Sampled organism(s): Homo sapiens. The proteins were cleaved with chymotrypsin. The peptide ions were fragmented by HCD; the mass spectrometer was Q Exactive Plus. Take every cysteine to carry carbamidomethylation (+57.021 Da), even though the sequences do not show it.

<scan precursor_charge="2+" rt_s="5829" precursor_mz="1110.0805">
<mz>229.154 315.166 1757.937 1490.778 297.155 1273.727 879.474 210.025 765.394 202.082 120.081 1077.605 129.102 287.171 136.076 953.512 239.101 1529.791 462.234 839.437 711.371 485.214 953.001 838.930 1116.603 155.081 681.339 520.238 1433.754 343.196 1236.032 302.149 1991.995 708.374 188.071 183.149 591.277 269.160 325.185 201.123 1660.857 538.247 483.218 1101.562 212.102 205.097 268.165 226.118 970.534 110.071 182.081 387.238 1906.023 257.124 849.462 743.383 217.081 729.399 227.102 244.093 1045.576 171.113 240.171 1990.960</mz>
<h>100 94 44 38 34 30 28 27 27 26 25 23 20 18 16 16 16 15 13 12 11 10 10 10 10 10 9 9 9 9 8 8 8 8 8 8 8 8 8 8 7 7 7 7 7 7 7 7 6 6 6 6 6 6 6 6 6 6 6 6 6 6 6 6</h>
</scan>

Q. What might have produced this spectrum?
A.
- NSIFPGIGCPVPRIPAEANPL, probability 99%

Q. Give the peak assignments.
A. [(120.081, "F immonium"), (155.081, "internal PG"), (171.113, "internal GI"), (201.123, "internal SI"), (202.082, "b2"), (212.102, "internal NP"), (229.154, "y2"), (268.165, "internal PGI"), (287.171, "a3"), (297.155, "b3-H2O"), (302.149, "internal FPG"), (315.166, "b3"), (325.185, "y3-H2O"), (343.196, "y3"), (462.234, "b4"), (483.218, "internal PAEAN"), (485.214, "internal PGIGC"), (708.374, "y13-H2O++"), (711.371, "y7"), (729.399, "b7"), (879.474, "y17++"), (953.001, "y18++"), (1077.605, "y10"), (1101.562, "parent-NH3++"), (1273.727, "y12"), (1433.754, "y13"), (1490.778, "y14"), (1757.937, "y17")]

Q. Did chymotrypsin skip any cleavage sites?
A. Zero missed sites.